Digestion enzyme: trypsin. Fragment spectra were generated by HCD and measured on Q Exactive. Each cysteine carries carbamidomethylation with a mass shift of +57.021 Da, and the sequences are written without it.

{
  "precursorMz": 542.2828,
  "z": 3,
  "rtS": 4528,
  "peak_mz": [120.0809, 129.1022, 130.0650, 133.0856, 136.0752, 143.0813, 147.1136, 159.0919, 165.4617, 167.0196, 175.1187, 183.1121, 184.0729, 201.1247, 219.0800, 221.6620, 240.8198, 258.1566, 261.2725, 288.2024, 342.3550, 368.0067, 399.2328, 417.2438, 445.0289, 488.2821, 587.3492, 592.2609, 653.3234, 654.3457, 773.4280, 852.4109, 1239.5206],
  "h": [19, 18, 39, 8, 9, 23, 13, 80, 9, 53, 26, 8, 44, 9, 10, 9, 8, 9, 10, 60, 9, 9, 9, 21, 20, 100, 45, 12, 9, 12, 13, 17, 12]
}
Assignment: (-17.03)-QSPEKGLEWVAEIR [0.90]
Mods: cyclisation to pyroglutamate on the N-terminus
Elemental formula: C73H113N19O23
Error: +0.6 ppm
Marked peaks: 175.12 [y1]; 288.20 [y2]; 417.24 [y3]; 488.28 [y4]; 587.35 [y5]; 773.43 [y6]; 852.41 [b8]; 399.23 [y3-H2O]; 654.35 [int. PEKGLE]; 159.09 [immonium W]